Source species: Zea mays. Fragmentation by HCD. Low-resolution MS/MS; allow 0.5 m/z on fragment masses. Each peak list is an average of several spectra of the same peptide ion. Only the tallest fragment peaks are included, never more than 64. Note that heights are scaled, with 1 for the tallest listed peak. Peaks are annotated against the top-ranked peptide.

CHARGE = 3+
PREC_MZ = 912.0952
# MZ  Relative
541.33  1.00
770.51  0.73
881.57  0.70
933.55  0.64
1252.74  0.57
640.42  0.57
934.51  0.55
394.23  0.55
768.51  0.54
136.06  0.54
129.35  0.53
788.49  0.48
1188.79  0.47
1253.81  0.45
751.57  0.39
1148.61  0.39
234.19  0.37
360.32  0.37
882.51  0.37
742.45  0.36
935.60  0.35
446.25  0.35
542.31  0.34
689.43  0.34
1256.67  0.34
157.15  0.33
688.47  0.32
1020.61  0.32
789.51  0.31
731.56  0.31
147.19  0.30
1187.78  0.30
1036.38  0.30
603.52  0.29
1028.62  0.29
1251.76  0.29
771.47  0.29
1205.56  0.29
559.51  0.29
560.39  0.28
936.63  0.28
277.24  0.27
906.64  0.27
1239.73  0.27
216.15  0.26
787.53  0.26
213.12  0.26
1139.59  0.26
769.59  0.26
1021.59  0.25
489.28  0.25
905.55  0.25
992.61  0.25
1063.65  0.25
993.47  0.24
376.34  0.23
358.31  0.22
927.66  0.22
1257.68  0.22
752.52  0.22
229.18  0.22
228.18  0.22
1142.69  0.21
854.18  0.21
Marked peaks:
y1	147.19
y2	234.19
y3	394.23
y4	541.33
y5	640.42
y6	768.51
y7	881.57
y8	1028.62
y9	1142.69
y10	1256.67
b4	446.25
b7	770.51
b8	933.55
b9	1020.61
b10	1148.61
b11	1205.56
b11++	603.52
b15++	854.18
b16++	927.66
y2-H2O	216.15
y10-NH3	1239.73
a8	905.55
a9	992.61
imm. Y	136.06
y4 isotope	542.31
y6 isotope	769.59
b7 isotope	771.47
y7 isotope	882.51
b9 isotope	1021.59
y10 isotope	1257.68
Candidate: SDSRPNIYSQGC[+57.0215]LNNFLQVFC[+57.0215]SK (confidence 99%)
Modified residues: carbamidomethylation on C12 and carbamidomethylation on C21
Calculated monoisotopic mass: 2733.2639 Da
Matched intensity: 51%
Cleavages seen: 16 of 22
Stretches of unproven order: S1-R4, P5-I7, C12-L13